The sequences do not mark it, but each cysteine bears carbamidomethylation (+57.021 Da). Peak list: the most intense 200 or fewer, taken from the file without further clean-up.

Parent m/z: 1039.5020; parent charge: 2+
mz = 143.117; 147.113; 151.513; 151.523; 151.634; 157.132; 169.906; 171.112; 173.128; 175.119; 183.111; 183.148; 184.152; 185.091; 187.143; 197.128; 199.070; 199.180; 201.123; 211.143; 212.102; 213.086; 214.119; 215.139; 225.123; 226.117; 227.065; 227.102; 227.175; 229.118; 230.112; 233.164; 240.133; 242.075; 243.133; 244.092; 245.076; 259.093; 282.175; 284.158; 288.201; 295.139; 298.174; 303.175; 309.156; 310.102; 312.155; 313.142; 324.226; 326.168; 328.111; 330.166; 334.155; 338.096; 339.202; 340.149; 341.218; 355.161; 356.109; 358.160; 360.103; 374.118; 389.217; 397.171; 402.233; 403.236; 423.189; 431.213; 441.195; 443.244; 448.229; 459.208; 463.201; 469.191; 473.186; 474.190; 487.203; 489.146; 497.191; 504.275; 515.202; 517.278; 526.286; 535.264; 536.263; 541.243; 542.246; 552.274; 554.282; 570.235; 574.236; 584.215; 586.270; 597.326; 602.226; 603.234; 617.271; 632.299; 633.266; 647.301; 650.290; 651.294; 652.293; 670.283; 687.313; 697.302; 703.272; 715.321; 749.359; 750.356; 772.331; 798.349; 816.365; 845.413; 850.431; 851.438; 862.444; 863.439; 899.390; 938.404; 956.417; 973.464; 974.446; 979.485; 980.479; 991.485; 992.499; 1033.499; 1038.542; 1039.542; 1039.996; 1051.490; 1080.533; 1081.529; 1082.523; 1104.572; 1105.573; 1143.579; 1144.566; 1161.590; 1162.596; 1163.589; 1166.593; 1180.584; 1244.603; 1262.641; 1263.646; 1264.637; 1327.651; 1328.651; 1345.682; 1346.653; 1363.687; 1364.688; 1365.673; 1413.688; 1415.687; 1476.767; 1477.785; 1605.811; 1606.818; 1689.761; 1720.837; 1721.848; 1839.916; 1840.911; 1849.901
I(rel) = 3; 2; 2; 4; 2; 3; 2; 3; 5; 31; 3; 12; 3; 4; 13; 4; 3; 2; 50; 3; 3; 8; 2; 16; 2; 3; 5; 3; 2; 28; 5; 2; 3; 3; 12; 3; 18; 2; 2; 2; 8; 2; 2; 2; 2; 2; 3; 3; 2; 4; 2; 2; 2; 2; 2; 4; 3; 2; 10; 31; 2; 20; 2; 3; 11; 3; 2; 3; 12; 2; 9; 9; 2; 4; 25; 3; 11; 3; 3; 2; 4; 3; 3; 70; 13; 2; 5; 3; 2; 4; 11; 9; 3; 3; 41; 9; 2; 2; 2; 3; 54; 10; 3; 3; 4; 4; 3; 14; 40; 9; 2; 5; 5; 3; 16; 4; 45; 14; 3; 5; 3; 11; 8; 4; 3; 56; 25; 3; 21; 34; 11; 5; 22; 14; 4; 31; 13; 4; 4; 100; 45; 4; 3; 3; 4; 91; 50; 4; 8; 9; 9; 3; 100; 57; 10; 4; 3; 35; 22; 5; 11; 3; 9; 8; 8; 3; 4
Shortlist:
1. DIEDELTTGLELVDSCIR [near certain, 99%]
PTMs: only the fixed ones
Elemental formula: C86H144N22O35S
Theoretical neutral mass: 2076.9885 Da
Precursor mass error: +0.4 ppm
Bonds covered: 16 of 17
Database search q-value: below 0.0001
Order taken from the database: D1-I2
What each peak is: int(GL-CO) at 143.12, int(GL) at 171.11, y1 at 175.12, int(LT-CO) at 187.14, int(LT-H2O) at 197.13, a2 at 201.12, int(LT) at 215.14, int(IE-H2O) at 225.12, int(ED-H2O) at 227.07, b2 at 229.12, int(IE) at 243.13, int(ED) at 245.08, y2 at 288.20, a3 at 330.17, b3-H2O at 340.15, int(EDE-H2O) at 356.11, b3 at 358.16, int(EDE) at 374.12, y3 at 448.23, int(DELT) at 459.21, b4 at 473.19, b4 iso1 at 474.19, int(IEDE) at 487.20, y4 at 535.26, y4 iso1 at 536.26, a5 at 574.24, b5-H2O at 584.22, b5 at 602.23, b5 iso1 at 603.23, y5-NH3 at 633.27, y5 at 650.29, y5 iso1 at 651.29, y5 iso2 at 652.29, b6-H2O at 697.30, y6 at 749.36, y6 iso1 at 750.36, b7-H2O at 798.35, b7 at 816.37, y7-NH3 at 845.41, y7 at 862.44, b8-H2O at 899.39, b9-H2O at 956.42, y8 at 991.49, y9 at 1104.57, y9 iso1 at 1105.57, y10-H2O at 1143.58, y10-NH3 at 1144.57, y10 at 1161.59, y10 iso1 at 1162.60, y10 iso2 at 1163.59, y11 at 1262.64, y11 iso1 at 1263.65, y12-H2O at 1345.68, y12-NH3 at 1346.65, y12 at 1363.69, y12 iso1 at 1364.69, y13 at 1476.77, y14 at 1605.81, y15 at 1720.84, y15 iso1 at 1721.85

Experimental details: Sample organism: Mus musculus. Recorded for this sample: material: whole brain; genotype: wild type (Grb2 fl/fl control). Digested with trypsin. The peptide ions were fragmented by HCD; the mass spectrometer was Q Exactive Plus.